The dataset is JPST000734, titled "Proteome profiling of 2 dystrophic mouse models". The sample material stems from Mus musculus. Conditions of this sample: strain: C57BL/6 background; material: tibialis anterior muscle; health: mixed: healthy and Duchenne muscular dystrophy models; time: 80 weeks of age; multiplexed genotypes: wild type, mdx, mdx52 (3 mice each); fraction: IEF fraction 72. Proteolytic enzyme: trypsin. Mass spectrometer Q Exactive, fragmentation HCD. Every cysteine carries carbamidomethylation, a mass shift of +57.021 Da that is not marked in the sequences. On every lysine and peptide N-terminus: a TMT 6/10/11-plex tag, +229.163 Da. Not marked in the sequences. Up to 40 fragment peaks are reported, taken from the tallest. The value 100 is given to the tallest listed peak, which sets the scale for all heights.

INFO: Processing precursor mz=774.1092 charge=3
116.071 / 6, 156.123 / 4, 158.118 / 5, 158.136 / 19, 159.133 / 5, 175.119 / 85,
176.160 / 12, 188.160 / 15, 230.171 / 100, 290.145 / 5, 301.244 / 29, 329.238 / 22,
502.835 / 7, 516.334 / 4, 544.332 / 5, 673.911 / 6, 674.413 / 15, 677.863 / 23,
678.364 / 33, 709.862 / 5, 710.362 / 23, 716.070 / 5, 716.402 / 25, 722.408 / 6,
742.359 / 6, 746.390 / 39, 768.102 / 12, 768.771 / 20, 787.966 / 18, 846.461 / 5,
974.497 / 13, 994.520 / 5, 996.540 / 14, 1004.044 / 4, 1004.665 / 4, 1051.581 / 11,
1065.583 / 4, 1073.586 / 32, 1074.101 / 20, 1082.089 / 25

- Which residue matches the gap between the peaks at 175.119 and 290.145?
  Taking the difference yields 115.026, in agreement with aspartate (D), residue mass 115.027.

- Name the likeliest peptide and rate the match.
  VGGTSDVEVNEKKDR (confidence 99%)

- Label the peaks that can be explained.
  175.119 is y1 | 230.171 is tag ion | 290.145 is y2 | 301.244 is a1 | 329.238 is b1 | 502.835 is y4^2+ | 516.334 is a4 | 544.332 is b4 | 673.911 is y7^2+ | 746.390 is b6 | 768.102 is parent-H2O^3+ | 787.966 is y9^2+ | 974.497 is b8 | 996.540 is y14^2+ | 1004.665 is y4

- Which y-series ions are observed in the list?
  y1, y2, y4, y7, y9 and y14.

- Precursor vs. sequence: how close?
  The expected m/z is 774.1074, making the error +2.4 ppm.

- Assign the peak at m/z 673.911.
  The ion y7^2+ gives the peak at m/z 673.911; it corresponds to the last 7 residues (VNEKKDR), charge 2+.